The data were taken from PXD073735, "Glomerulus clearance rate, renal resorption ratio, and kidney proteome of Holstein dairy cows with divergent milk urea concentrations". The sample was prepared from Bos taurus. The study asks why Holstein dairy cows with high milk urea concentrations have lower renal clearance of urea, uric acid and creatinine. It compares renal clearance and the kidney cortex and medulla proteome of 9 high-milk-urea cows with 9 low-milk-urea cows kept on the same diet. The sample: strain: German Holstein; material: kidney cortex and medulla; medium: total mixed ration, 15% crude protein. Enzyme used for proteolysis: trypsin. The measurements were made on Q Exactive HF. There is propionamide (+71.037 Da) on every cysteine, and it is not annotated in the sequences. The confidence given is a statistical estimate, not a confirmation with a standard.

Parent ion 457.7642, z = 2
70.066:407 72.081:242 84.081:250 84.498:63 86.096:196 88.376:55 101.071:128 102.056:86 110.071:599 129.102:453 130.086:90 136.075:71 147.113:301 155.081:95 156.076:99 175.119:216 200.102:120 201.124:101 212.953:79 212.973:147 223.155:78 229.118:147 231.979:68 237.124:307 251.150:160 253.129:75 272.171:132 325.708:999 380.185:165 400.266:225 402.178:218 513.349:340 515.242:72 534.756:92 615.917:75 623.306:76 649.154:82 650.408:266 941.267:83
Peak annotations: 175.119 [y1], 272.171 [y2], 400.266 [y3], 513.349 [y4], 650.408 [y5], 325.708 [y5^2], 402.178 [b3], 237.124 [a2], 223.155 [internal-HI-CO], 251.150 [internal-HI], 70.066 [imm. P], 84.081 [imm. K-NH3], 86.096 [imm. L/I], 110.071 [imm. H], 136.075 [imm. Y]
Peptide matches:
1. TYHIKPR (confident)
Mods: none
Precursor error: +0.5 ppm
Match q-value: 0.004
Protein: Peroxisomal bifunctional enzyme (EHHADH, A0AAA9SND8)
Precursor neutral mass: 913.514 Da
Order not fixed by the main ion series: T1-Y2